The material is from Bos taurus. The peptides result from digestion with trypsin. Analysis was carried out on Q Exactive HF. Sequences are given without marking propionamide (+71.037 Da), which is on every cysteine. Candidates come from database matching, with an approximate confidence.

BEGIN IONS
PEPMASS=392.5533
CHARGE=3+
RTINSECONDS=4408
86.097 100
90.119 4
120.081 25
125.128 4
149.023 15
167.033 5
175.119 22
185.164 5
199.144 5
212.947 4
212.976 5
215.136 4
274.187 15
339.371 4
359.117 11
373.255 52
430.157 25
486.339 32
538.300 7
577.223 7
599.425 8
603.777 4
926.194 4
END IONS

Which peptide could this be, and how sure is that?
DDQAFLIVVR 99%

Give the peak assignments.
175.119 y1 | 274.187 y2 | 373.255 y3 | 486.339 y4 | 599.425 y5 | 359.117 b3 | 430.157 b4 | 577.223 b5 | 199.144 int. VV | 86.097 imm(L/I) | 120.081 imm(F)

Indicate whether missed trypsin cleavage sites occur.
It has none.

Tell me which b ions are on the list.
b3, b4 and b5.